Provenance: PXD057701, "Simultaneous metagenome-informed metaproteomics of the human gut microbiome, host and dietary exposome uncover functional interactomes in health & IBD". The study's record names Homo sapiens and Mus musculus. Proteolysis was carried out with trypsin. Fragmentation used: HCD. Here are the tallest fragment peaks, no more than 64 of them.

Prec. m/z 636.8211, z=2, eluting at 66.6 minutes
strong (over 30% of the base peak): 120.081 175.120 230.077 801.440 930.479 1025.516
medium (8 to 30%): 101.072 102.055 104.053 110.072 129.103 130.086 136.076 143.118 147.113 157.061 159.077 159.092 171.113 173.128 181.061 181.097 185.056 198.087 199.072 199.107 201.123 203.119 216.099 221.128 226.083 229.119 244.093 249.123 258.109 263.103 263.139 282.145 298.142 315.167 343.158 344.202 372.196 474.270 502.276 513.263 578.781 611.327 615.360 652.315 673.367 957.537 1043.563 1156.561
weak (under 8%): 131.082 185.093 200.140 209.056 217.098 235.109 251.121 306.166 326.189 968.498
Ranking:
#1 NN[Deamidated]IEWLNVNR, probability 0.60
#2 N[Deamidated]NIEWLNVNR, probability 0.35
Protein's organism: Mus musculus
Annotation, taking the likeliest candidate: y1 at 175.120, y4 at 502.276, y5 at 615.360, y6 at 801.440, y7 at 930.479, y8 at 1043.563, b2 at 230.077, b3 at 343.158, a3 at 315.167, imm(E) at 102.055, imm(W) at 159.092